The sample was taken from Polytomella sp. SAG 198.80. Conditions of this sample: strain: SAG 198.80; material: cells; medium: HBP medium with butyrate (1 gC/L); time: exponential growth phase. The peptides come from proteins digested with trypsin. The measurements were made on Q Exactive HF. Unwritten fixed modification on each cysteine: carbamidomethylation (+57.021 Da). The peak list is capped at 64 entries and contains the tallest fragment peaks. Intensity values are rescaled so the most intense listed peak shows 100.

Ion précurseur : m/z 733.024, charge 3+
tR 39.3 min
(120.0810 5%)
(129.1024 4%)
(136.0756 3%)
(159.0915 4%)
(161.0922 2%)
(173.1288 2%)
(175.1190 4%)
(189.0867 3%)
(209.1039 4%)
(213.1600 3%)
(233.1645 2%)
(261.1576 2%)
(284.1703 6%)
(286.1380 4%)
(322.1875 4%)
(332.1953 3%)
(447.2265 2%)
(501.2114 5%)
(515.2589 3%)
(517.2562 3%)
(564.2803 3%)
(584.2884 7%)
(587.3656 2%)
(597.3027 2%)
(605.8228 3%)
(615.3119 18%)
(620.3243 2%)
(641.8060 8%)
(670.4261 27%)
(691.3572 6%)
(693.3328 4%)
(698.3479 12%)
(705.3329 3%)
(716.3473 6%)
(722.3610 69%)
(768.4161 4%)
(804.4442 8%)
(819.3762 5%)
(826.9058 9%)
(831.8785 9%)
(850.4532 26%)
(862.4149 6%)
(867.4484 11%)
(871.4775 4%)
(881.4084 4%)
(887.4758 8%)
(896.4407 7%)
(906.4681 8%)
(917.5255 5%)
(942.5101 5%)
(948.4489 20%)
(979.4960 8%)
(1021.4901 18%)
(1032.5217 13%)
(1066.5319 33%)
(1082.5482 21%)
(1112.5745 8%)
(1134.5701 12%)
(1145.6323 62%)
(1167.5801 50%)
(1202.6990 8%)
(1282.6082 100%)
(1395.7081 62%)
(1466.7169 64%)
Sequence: STLGDAWALDTSEKPYTWR [0.99]
Modified residues: none; Chemical formula: C99H145N25O32; Intensity explained: 52%; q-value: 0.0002; From protein: Serine/threonine-protein phosphatase (PPAR00522_LOCUS13700, A0A7S0V3D6); Position in protein: 186-204
Peak annotations: 175.1190 = y1, 722.3610 = y5, 850.4532 = y6, 979.4960 = y7, 1066.5319 = y8, 1167.5801 = y9, 584.2884 = y9²⁺, 1282.6082 = y10, 641.8060 = y10²⁺, 698.3479 = y11²⁺, 1466.7169 = y12, 826.9058 = y13²⁺, 862.4149 = y14²⁺, 948.4489 = y16²⁺, 189.0867 = b2, 705.3329 = y5-NH3, 161.0922 = a2, 286.1380 = internal-LGD, 136.0756 = imm. Y, 159.0915 = imm. W